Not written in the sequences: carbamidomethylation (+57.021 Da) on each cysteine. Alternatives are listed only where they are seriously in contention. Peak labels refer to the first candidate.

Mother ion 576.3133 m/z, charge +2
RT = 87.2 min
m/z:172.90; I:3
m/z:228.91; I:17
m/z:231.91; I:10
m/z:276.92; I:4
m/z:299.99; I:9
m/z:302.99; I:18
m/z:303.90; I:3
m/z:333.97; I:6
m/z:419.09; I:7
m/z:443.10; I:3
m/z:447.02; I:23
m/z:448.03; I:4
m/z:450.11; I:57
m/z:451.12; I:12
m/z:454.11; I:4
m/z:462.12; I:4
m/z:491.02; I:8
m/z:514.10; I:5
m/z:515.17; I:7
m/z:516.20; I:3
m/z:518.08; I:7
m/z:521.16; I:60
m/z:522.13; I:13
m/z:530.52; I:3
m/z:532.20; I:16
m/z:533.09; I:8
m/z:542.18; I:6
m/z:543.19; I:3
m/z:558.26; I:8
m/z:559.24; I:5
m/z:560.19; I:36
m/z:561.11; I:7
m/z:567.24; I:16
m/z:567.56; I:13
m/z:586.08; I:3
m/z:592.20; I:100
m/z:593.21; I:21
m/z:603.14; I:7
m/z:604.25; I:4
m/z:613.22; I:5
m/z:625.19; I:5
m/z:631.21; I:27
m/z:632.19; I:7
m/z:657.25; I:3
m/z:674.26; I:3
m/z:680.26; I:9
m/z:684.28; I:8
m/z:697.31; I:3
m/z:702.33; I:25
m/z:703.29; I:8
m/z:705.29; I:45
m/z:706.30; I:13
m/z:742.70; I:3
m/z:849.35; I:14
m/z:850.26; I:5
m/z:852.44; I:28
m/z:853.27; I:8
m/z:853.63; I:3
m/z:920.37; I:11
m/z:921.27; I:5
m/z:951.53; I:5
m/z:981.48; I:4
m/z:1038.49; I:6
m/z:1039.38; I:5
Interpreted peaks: {"231.91": "y2", "299.99": "b3", "302.99": "y3", "419.09": "a4", "447.02": "b4", "448.03": "b4 isotope", "450.11": "y4", "451.12": "y4 isotope", "521.16": "y5", "522.13": "y5 isotope", "532.20": "a5", "542.18": "b5-18", "543.19": "b5-18 isotope", "560.19": "b5", "561.11": "b5 isotope", "567.24": "parent-18^2", "592.20": "y6", "593.21": "y6 isotope", "613.22": "b6-18", "631.21": "b6", "632.19": "b6 isotope", "674.26": "a7", "684.28": "b7-18", "702.33": "b7", "703.29": "b7 isotope", "705.29": "y7", "706.30": "y7 isotope", "849.35": "b8", "850.26": "b8 isotope", "852.44": "y8", "853.27": "y8 isotope", "920.37": "b9", "921.27": "b9 isotope", "981.48": "y9", "1038.49": "y10", "1039.38": "y10 isotope"}
Potential peptides:
* LGEFLAAFAGR (confidence 0.65)
* IGEFLAAFAGR (confidence 0.30)

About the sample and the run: Sample source (organism): Rhizobium cf. leguminosarum. Sample conditions: material: whole cell lysate; treatment: sulfoquinovose. Peptides were produced with trypsin as the protease. MS/MS on LTQ Orbitrap Elite, fragmentation by CID. MS2 resolution: low (0.5 m/z tolerance).